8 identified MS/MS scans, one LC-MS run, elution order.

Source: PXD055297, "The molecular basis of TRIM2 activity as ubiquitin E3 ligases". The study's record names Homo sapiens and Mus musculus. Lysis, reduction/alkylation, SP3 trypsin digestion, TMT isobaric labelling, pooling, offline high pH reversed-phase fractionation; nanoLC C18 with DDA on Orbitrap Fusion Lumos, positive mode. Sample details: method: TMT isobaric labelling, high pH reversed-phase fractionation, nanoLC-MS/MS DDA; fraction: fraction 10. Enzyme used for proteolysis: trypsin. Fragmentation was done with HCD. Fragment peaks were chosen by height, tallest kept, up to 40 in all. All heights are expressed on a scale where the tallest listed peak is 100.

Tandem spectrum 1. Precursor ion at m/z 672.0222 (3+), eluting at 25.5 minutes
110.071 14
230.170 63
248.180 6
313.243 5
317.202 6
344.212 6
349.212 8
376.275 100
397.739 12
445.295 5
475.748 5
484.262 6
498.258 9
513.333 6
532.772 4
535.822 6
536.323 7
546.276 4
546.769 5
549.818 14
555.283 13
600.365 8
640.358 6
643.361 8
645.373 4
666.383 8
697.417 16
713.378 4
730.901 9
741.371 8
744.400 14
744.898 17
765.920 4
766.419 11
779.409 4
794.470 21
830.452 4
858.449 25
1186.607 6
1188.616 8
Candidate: (tmt)-SHTGEK(tmt)PYEC(triox)K(tmt) [good, 90%]
Molecular formula: C78[13C]12H143N18[15N]3O28S
Explained intensity: 50%
Bond coverage: 5 of 10
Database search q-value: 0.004
What each peak is:
- 376.275: y1
- 230.170: intact tag
- 744.898: b9(2+) 13C
- 110.071: imm. H
- 549.818: b6(2+)
- 744.400: b9(2+)
- 741.371: b5
- 317.202: b1
- 713.378: a5
- 645.373: int. TGEK(tmt)

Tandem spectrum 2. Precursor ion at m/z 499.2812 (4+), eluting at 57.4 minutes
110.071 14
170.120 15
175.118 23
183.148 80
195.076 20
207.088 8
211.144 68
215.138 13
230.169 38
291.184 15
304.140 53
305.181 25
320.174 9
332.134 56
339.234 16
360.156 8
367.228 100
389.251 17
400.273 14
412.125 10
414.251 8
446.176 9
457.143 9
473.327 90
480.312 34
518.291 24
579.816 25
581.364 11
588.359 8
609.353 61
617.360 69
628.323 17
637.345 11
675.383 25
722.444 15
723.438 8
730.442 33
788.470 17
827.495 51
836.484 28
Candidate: (tmt)-HLEINPD(-h2o)HPIVETLR [good, 85%]
Molecular formula: C87[13C]4H145N24[15N]O25
Explained intensity: 74%
Bond coverage: 11 of 14
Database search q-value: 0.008
What each peak is:
- 367.228: b1
- 183.148: int. PI-CO
- 617.360: y5
- 211.144: int. PI
- 609.353: b3
- 332.134: int. PD(-h2o)H
- 827.495: y7
- 230.169: intact tag
- 480.312: b2
- 730.442: y6
- 836.484: b5
- 305.181: b3(2+)
- 579.816: y10(2+)
- 518.291: y4
- 175.118: y1
- 195.076: int. PD(-h2o)
- 628.323: y11-NH3(2+)
- 389.251: y3
- 339.234: a1
- 722.444: b4
- 110.071: imm. H
- 215.138: int. TL
- 581.364: a3
- 446.176: int. NPD(-h2o)H
- 414.251: y7(2+)

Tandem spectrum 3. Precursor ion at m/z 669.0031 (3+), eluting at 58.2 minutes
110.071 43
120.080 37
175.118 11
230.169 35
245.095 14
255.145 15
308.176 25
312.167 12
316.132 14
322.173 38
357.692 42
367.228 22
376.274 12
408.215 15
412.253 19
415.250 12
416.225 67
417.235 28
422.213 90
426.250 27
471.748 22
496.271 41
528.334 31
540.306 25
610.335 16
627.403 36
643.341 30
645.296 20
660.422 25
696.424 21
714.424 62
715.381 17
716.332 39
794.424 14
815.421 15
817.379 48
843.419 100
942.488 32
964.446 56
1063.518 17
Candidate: (tmt)-HEFAEVVFTANDSGPR [firm, 99%]
Molecular formula: C86[13C]4H134N23[15N]O28
Explained intensity: 67%
Bond coverage: 12 of 15
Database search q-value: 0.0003
What each peak is:
- 843.419: b5
- 422.213: b5(2+)
- 416.225: y4
- 964.446: y9
- 817.379: y8
- 110.071: imm. H
- 357.692: b4(2+)
- 496.271: b2
- 716.332: y7
- 322.173: b3(2+)
- 120.080: imm. F
- 230.169: intact tag
- 942.488: b6
- 643.341: b3
- 367.228: b1
- 471.748: b6(2+)
- 645.296: y6
- 1063.518: y10
- 815.421: a5
- 255.145: y2-NH3
- 312.167: y3-NH3
- 175.118: y1

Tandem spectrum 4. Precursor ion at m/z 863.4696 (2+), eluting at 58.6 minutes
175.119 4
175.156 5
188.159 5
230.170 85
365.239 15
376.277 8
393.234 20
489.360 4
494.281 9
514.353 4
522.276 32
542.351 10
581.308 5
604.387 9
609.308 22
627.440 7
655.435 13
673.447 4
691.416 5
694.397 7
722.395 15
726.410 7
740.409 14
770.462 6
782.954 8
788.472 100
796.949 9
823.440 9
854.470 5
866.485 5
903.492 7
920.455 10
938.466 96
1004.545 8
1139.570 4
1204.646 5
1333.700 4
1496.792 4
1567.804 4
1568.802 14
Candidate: (tmt)-YESLTDPSK(tmt)LD [firm, 99%]
Molecular formula: C71[13C]8H126N14[15N]2O26
Explained intensity: 85%
Bond coverage: 10 of 10
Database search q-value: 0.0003
What each peak is:
- 788.472: y5
- 938.466: b6
- 230.170: intact tag
- 522.276: b2
- 609.308: b3
- 393.234: b1
- 365.239: a1
- 722.395: b4
- 740.409: b9(2+)
- 655.435: int. PSK(tmt)L
- 920.455: b6-H2O
- 542.351: int. PSK(tmt)
- 494.281: a2
- 823.440: b5
- 796.949: b10(2+)
- 604.387: y3
- 1004.545: y7
- 903.492: y6
- 694.397: a4
- 770.462: y5-H2O
- 581.308: a3
- 854.470: p-H2O(2+)
- 691.416: y4
- 1333.700: y10

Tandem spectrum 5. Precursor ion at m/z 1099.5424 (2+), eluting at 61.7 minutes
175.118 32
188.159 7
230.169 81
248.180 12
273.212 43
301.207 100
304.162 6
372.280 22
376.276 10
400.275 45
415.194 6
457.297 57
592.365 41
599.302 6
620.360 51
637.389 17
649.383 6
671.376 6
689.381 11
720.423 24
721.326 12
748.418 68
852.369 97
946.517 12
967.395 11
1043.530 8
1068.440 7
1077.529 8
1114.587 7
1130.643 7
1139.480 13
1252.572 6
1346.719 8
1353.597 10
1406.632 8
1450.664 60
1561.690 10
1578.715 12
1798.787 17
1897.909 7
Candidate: (tmt)-AVGYQPTLATDMGTMQER [firm, 99%]
Molecular formula: C90[13C]4H153N24[15N]O31S2
Explained intensity: 86%
Bond coverage: 13 of 17
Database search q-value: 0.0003
What each peak is:
- 301.207: b1
- 852.369: y7
- 230.169: intact tag
- 748.418: b5
- 1450.664: y13
- 457.297: b3
- 620.360: b4
- 400.275: b2
- 273.212: a1
- 592.365: a4
- 175.118: y1
- 720.423: a5
- 372.280: a2
- 1139.480: y10
- 946.517: b7
- 1578.715: y14
- 721.326: y6
- 967.395: y8
- 1561.690: y14-NH3
- 1346.719: b11
- 1068.440: y9
- 1130.643: b9
- 599.302: int. PTLATD
- 1252.572: y11
- 415.194: y3-NH3
- 304.162: y2

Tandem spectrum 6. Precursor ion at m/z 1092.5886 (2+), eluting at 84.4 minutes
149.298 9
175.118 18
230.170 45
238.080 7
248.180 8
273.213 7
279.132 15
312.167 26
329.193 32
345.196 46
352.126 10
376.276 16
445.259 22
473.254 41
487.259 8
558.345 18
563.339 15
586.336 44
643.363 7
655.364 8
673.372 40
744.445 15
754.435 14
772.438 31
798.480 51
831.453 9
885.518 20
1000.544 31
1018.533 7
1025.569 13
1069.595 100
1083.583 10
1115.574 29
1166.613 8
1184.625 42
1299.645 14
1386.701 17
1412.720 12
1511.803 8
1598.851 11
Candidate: (tmt)-DQLSVLDN(deam)GVDIVVGTPGR [firm, 99%]
Molecular formula: C91[13C]4H159N24[15N]O33
Explained intensity: 86%
Bond coverage: 13 of 18
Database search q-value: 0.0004
What each peak is:
- 1069.595: y11
- 798.480: y8
- 345.196: b1
- 230.170: intact tag
- 586.336: b3
- 1184.625: y12
- 473.254: b2
- 673.372: b4
- 329.193: y3
- 1000.544: b7
- 772.438: b5
- 1115.574: b8
- 312.167: y3-NH3
- 445.259: a2
- 885.518: b6
- 558.345: a3
- 175.118: y1
- 1386.701: b11
- 744.445: a5
- 754.435: b5-H2O
- 1299.645: y13
- 1412.720: y14
- 1598.851: b13
- 1083.583: p-H2O(2+)
- 1166.613: y12-H2O
- 487.259: y5
- 1511.803: y15
- 655.364: b4-H2O

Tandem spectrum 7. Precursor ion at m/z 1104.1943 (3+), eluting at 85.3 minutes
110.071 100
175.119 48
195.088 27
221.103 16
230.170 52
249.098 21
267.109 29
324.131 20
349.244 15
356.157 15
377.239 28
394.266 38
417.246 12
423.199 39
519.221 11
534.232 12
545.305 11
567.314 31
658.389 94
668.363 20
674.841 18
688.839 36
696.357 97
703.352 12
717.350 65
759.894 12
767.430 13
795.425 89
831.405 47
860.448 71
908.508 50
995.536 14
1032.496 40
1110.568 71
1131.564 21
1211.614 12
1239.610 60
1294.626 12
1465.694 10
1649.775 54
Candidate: (tmt)-FW(kyn)EVISDEHGIDPSGNYVGDSDLQLER [good, 90%]
Molecular formula: C142[13C]4H217N36[15N]O51
Explained intensity: 93%
Bond coverage: 20 of 26
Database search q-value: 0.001
What each peak is:
- 110.071: imm. H
- 696.357: b3
- 658.389: y5
- 795.425: b4
- 1110.568: b7
- 860.448: y7
- 717.350: b10(2+)
- 1239.610: b8
- 1649.775: y15
- 230.170: intact tag
- 908.508: b5
- 175.119: y1
- 831.405: b12(2+)
- 1032.496: y9
- 423.199: int. HGID
- 688.839: b9(2+)
- 567.314: b2
- 267.109: int. EH
- 377.239: b1
- 195.088: int. HG
- 249.098: int. EH-H2O
- 1131.564: y10
- 668.363: a3
- 324.131: int. EHG
- 356.157: int. PSGN
- 349.244: a1
- 995.536: b6
- 767.430: a4
- 1211.614: a8
- 417.246: y3
- 1294.626: y11
- 519.221: int. PSGNY
- 545.305: y4
- 1465.694: y13

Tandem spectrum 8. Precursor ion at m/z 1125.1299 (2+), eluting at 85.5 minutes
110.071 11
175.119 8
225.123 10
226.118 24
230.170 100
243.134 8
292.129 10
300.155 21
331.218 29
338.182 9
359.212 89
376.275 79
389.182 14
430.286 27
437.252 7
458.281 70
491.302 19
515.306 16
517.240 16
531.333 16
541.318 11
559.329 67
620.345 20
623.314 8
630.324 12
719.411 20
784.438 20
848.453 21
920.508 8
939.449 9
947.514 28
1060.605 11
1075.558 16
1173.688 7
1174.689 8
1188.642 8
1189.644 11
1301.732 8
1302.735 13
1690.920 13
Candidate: (tmt)-EVTPQYQLLVEVEDK(tmt) isolated at M+1 [firm, 99%]
Molecular formula: C96[13C]8H168N20[15N]2O32
Explained intensity: 86%
Bond coverage: 13 of 14
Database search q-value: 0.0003
What each peak is:
- 230.170: intact tag
- 359.212: b1
- 376.275: y1
- 458.281: b2
- 559.329: b3
- 331.218: a1
- 947.514: b6
- 430.286: a2
- 226.118: int. PQ
- 848.453: y5
- 784.438: b5
- 620.345: y3
- 719.411: y4
- 491.302: y2
- 1075.558: b7
- 517.240: int. PQYQ
- 531.333: a3
- 389.182: int. PQY
- 1302.735: b9 13C
- 630.324: int. PQYQL
- 1060.605: y7
- 541.318: b3-H2O
- 1189.644: b8 13C
- 292.129: int. QY
- 1174.689: y8 13C
- 1301.732: b9
- 1188.642: b8
- 1173.688: y8